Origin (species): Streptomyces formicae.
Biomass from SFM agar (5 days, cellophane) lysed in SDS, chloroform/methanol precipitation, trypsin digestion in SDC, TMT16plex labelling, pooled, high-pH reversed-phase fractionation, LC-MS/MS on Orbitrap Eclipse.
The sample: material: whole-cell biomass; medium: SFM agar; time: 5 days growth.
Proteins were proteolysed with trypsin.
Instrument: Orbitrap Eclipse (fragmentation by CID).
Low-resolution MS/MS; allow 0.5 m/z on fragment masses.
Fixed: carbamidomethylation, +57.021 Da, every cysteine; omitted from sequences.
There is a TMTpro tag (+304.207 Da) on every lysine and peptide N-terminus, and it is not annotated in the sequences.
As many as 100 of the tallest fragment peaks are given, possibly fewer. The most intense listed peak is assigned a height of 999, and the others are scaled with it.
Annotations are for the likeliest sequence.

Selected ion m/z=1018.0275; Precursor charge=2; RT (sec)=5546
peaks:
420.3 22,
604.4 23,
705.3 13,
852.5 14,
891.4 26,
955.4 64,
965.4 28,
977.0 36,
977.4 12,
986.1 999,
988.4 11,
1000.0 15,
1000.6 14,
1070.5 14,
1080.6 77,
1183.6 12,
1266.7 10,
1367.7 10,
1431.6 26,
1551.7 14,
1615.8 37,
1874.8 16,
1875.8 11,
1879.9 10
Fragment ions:
y8	955.4
y12	1431.6
y14 +AL	1615.8
b1 +D	420.3
b3 +AL	604.4
b5 +TF	852.5
b6 +L	965.4
b7 +D	1080.6
Call: DALTFLDQM[Oxidation]YSAALR (confidence 90%)
PTMs: oxidation on M9
Elemental formula: C84[13C]7H144N20[15N]2O28S
Theoretical neutral mass: 2034.0417 Da
Precursor error: -0.6 ppm
Intensity explained: 19%
Bonds covered: 5 of 14
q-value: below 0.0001
Species: Streptomyces formicae
Measured neutral mass: 2034.040 Da
Order taken from the database: A2-L3, T4-F5, Q8-R15